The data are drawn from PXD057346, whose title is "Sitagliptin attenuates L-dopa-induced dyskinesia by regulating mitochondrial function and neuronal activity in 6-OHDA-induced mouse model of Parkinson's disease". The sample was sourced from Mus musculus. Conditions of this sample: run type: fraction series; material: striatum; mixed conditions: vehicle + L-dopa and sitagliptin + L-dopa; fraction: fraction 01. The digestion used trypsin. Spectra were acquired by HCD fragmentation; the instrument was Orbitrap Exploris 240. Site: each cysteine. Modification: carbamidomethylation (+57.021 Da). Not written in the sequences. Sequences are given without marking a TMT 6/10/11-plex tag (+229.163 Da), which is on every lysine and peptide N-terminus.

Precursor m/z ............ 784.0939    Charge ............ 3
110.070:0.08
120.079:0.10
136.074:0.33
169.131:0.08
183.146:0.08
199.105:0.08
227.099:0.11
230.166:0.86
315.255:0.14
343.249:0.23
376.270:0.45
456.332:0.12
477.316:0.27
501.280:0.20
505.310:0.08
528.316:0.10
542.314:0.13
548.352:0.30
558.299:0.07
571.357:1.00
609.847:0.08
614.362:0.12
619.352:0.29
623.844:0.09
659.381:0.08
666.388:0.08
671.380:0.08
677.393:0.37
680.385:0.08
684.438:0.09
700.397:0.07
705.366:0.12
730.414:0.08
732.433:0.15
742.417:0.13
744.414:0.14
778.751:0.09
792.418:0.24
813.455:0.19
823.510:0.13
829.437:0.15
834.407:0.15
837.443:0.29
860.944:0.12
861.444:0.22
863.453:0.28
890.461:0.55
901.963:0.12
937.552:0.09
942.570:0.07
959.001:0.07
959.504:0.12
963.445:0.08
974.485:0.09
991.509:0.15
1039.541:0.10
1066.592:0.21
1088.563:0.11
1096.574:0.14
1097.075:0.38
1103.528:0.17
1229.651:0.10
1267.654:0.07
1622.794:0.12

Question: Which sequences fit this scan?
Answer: LIDLRNEYLQADEATK (0.99)

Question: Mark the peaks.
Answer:
m/z 136.074: imm Y
m/z 230.166: tag ion
m/z 315.255: a1
m/z 343.249: b1
m/z 376.270: y1
m/z 456.332: b2
m/z 477.316: y2
m/z 542.314: b7^2+
m/z 548.352: y3
m/z 571.357: b3
m/z 623.844: b8^2+
m/z 659.381: y4-H2O
m/z 671.380: b9-H2O^2+
m/z 677.393: y4
m/z 680.385: b9^2+
m/z 684.438: b4
m/z 744.414: b10^2+
m/z 792.418: y5
m/z 823.510: b5-NH3
m/z 837.443: b12^2+
m/z 863.453: y6
m/z 890.461: y13^2+
m/z 901.963: b13^2+
m/z 937.552: b6-NH3
m/z 974.485: y7-NH3
m/z 991.509: y7
m/z 1066.592: b7-NH3
m/z 1229.651: b8-NH3
m/z 1267.654: y9